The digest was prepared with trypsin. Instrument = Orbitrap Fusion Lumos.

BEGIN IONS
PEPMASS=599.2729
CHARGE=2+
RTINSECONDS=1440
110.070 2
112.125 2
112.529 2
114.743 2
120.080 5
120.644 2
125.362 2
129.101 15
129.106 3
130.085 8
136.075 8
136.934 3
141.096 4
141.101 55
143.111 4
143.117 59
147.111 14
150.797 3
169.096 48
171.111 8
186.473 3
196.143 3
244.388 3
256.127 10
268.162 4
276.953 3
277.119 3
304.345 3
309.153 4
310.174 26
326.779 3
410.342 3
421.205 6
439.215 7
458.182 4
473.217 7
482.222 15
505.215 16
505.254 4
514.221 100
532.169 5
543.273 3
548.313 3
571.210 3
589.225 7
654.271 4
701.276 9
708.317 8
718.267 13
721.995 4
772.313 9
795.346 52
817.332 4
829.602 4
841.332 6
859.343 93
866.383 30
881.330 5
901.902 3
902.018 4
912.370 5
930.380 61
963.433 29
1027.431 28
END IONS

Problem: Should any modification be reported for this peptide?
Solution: Yes, the peptide has oxidation on M7.

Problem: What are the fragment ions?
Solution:
mz,ion
147.111,y1 +K
310.174,y2 +Y
439.215,y3 +E
701.276,y5 +M[Oxidation]D
772.313,y6 +A
859.343,y7 +S
930.380,y8 +A
1027.431,y9 +P
514.221,y9^2
171.111,b2 +GI
268.162,b3 +P
129.101,y1-18
130.085,y1-17
421.205,y3-18
708.317,y6-64
795.346,y7-64
841.332,y7-18
866.383,y8-64
912.370,y8-18
963.433,y9-64
482.222,y9-64^2
505.215,y9-18^2
143.117,a2
141.101,internal-PA-28
169.096,internal-PA
256.127,internal-PAS
589.225,internal-PASAM[Oxidation]D
136.075,imm(Y)

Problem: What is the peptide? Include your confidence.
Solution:
1) GIPASAM[Oxidation]DEYK	0.99

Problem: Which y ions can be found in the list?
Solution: y1, y2, y3, y5, y6, y7, y8 and y9.